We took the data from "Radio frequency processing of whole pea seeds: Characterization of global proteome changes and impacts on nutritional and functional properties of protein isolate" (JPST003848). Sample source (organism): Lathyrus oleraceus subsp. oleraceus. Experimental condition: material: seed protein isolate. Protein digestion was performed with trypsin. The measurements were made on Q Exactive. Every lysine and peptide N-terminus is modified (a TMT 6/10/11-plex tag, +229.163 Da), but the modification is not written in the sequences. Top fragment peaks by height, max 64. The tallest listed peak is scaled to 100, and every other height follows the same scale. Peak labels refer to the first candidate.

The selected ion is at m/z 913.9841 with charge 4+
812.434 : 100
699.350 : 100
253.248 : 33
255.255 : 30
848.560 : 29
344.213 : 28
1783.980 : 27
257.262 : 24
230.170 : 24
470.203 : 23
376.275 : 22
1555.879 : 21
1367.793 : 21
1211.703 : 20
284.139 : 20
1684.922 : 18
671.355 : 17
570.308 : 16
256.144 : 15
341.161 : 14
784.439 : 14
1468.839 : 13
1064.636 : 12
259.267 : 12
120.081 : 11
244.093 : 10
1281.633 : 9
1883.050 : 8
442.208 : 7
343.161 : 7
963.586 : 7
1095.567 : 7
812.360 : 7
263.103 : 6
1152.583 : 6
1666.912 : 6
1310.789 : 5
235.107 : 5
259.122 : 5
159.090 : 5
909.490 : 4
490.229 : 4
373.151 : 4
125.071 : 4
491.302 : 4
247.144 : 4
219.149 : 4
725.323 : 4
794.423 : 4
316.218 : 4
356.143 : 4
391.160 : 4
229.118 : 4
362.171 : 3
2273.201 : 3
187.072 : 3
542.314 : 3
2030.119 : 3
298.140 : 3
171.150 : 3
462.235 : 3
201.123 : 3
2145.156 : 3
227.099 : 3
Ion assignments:
y(1) +K 376.28
y(2) +D 491.30
y(3) +K 848.56
y(4) +D 963.59
y(5) +T 1064.64
y(6) +F 1211.70
y(8) +GV 1367.79
y(9) +T 1468.84
y(10) +S 1555.88
y(11) +E 1684.92
y(12) +V 1783.98
y(13) +V 1883.05
y(14) +F 2030.12
y(15) +D 2145.16
y(17) +GA 2273.20
b(1) +N 344.21
b(3) +PE 570.31
b(4) +E 699.35
b(5) +I 812.43
b(6) +P 909.49
b(7) +W 1095.57
b(8) +G 1152.58
b(9) +E 1281.63
y(11)-H2O 1666.91
b(5)-H2O 794.42
a(1) 316.22
a(3) 542.31
a(4) 671.36
a(5) 784.44
internal GE 187.07
internal EV-CO 201.12
internal FV-CO 219.15
internal EV 229.12
internal DF-CO 235.11
internal GAD 244.09
internal FV 247.14
internal PW-CO 256.14
internal DF 263.10
internal PW 284.14
internal PWG 341.16
internal GEVG 343.16
internal PEE 356.14
internal DFV 362.17
internal WGE 373.15
internal GADF 391.16
internal PWGE 470.20
F immonium 120.08
W immonium 159.09
tag ion 230.17
Best match: NPEEIPWGEVGADFVVESTGVFTDKDK
Conf.: 99%
Alternatives: none in contention
Modified residues: only the fixed ones
Chemical formula: C157[13C]12H257N34[15N]3O52
Precursor mass error: +4.3 ppm
Intensity explained: 83%
Order taken from the database: P2-E3, G11-A12, G20-V21